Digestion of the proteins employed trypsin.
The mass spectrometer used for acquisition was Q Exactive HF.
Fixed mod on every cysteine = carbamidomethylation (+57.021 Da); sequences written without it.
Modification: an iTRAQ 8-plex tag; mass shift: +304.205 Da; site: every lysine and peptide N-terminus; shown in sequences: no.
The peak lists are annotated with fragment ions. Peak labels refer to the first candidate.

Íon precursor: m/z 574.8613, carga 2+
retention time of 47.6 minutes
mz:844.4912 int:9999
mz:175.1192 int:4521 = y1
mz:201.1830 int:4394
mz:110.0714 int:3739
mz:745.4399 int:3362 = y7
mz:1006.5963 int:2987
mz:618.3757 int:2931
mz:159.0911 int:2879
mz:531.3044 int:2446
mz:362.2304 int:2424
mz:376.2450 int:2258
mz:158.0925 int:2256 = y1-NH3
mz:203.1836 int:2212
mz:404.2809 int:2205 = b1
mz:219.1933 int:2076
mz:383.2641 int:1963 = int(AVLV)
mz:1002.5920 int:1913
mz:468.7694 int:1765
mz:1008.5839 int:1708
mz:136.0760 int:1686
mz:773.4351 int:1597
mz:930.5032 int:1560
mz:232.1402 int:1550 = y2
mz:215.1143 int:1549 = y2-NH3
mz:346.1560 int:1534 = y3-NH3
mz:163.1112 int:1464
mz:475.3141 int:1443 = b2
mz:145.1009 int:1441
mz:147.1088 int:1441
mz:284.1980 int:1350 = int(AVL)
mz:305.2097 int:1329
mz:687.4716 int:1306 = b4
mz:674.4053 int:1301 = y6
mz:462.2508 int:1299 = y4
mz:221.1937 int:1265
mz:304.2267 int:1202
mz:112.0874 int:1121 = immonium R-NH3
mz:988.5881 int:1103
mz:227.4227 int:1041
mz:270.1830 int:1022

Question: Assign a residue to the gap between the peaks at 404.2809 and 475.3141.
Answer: The match is alanine (A): gap 71.0332, residue mass 71.0371.

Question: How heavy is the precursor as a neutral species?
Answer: Evaluating 2 × (m/z − 1.00728) gives 1147.708 Da.

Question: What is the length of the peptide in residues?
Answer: It has 8 residues.

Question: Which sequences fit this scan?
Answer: VAVLVMGR - 98%

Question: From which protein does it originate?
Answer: GDH/6PGL endoplasmic bifunctional protein (A0A8C2RGN9), residues 809 to 816; number of other genes with the same peptide: 2.

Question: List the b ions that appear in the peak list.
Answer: b1, b2 and b4.

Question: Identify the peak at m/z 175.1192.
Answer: The annotation at m/z 175.1192 is y1, which stands for the last residue (R), charge 1+.